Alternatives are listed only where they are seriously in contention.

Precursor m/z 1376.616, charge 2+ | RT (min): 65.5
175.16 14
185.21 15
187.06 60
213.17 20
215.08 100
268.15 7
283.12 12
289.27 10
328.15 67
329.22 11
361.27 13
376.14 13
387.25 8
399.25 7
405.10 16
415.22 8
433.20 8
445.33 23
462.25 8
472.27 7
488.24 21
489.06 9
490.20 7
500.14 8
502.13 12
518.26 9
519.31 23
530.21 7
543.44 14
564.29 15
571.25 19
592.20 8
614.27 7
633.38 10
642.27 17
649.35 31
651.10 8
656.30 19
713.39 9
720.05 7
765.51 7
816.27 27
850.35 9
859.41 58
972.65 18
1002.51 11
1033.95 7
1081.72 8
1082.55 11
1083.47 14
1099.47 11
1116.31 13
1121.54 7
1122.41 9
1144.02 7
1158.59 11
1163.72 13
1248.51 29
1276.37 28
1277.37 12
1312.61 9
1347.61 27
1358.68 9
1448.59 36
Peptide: DVLVPDYGMSNLTAC[+57.0215]NWC[+57.0215]HGTSVR - 99%
Mods: carbamidomethylation on C15 and carbamidomethylation on C18
Calculated monoisotopic mass: 2751.2203 Da
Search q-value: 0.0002
Order not shown by the fragments: D1-V2, P5-G8, M9-L12, C15-N16, S22-V23
Fragment matches:
175.16: y1
361.27: y3
462.25: y4
519.31: y5
656.30: y6
816.27: y7
1002.51: y8
1276.37: y10
1347.61: y11
1448.59: y12
1163.72: y20++
215.08: b2
328.15: b3
859.41: b8
1099.47: y9-NH3
187.06: a2
399.25: a4
1277.37: y10 isotope

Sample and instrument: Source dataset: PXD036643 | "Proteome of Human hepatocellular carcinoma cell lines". This one is from Homo sapiens. The sample: run type: fraction series; strain: HCCLM3; material: cultured cells; health: hepatocellular carcinoma; medium: DMEM with 10% fetal bovine serum; extract: whole-cell lysate tryptic peptides, high-pH reversed-phase fractionated; fraction: 6. The peptides come from proteins digested with trypsin. Peptides were fragmented with HCD and the spectra were recorded on Q Exactive HF. Expect fragment mass errors of up to 0.5 m/z.